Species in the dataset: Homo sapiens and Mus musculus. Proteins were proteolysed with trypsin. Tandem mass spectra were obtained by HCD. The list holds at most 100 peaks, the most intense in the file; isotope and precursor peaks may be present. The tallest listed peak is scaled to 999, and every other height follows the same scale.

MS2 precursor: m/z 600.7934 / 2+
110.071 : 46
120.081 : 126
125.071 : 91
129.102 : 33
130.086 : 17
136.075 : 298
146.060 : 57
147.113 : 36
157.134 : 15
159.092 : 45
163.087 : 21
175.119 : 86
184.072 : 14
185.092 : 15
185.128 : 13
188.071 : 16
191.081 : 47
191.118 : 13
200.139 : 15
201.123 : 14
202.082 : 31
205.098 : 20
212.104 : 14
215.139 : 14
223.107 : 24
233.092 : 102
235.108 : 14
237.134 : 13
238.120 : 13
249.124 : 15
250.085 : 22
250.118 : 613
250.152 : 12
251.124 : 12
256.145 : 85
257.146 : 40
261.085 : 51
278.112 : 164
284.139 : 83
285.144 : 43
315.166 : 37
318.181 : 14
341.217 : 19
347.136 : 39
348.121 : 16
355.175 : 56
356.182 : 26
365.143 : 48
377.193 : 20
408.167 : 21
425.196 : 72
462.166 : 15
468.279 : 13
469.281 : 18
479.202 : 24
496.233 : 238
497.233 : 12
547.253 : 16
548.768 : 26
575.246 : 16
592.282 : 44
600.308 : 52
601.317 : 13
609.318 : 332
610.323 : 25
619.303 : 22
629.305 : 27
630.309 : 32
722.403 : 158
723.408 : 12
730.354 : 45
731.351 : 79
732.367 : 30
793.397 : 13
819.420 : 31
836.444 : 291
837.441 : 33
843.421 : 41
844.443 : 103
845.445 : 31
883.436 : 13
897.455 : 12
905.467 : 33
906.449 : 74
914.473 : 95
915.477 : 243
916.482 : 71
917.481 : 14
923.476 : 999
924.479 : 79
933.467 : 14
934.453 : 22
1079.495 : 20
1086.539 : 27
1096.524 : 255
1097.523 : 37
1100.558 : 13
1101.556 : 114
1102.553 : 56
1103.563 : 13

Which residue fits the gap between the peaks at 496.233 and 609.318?
Here the gap is 113.085, a match for leucine or isoleucine (L/I) with its residue mass of 113.084.

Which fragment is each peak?
175.119 is y1 | 425.196 is y3 | 496.233 is y4 | 609.318 is y5 | 722.403 is y6 | 836.444 is y7 | 1086.539 is y9 | 278.112 is b2 | 365.143 is b3 | 408.167 is y3-NH3 | 479.202 is y4-NH3 | 819.420 is y7-NH3 | 261.085 is b2-NH3 | 347.136 is b3-H2O | 348.121 is b3-NH3 | 462.166 is b4-NH3 | 575.246 is b5-NH3 | 250.118 is a2 | 157.134 is internal LA-CO | 184.072 is internal SN-H2O | 185.128 is internal LA | 202.082 is internal SN | 315.166 is internal SNL | 341.217 is internal NLL | 120.081 is imm(F) | 136.075 is imm(Y) | 251.124 is a2 M+1 | 497.233 is y4 M+1 | 610.323 is y5 M+1 | 723.408 is y6 M+1 | 837.441 is y7 M+1

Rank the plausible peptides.
NYSNLLAFCR 99%

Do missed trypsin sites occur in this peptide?
There are none.